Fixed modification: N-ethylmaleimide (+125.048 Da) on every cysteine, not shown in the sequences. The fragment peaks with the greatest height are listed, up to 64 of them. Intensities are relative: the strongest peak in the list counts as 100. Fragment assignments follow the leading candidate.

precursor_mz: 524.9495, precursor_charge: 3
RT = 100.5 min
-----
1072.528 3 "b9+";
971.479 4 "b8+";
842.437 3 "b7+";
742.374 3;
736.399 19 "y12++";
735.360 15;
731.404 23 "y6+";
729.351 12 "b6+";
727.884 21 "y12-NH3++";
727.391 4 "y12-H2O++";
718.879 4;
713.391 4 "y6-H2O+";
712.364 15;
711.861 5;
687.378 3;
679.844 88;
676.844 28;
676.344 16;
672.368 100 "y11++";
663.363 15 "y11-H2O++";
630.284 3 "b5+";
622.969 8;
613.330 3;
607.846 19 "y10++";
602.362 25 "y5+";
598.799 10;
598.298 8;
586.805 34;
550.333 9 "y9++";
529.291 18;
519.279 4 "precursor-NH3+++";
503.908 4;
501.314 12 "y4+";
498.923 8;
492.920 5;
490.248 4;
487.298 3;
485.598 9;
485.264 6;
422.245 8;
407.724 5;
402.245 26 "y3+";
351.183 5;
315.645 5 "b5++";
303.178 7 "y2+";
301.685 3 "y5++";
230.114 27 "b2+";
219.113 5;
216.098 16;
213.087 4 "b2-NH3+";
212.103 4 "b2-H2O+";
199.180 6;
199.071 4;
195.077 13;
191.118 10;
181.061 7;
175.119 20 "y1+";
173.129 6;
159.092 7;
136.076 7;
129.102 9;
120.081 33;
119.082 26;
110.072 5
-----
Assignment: TQEDRVIETVVQR 0.99
Chemical formula: C65H113N21O24
Theoretical neutral mass: 1571.8267 Da
Source protein: procollagen-proline 4-dioxygenase (PH4alphaEFB, Q9VA69)
Protein positions: 399-411

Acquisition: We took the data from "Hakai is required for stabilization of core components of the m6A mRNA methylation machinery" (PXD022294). The sample material stems from Drosophila melanogaster. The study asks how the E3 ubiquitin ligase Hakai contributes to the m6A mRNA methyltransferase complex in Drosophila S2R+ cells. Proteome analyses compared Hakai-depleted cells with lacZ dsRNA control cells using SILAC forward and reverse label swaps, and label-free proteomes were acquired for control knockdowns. Peptides were generated by digestion with trypsin. Instrument and fragmentation method: Q Exactive Plus, HCD.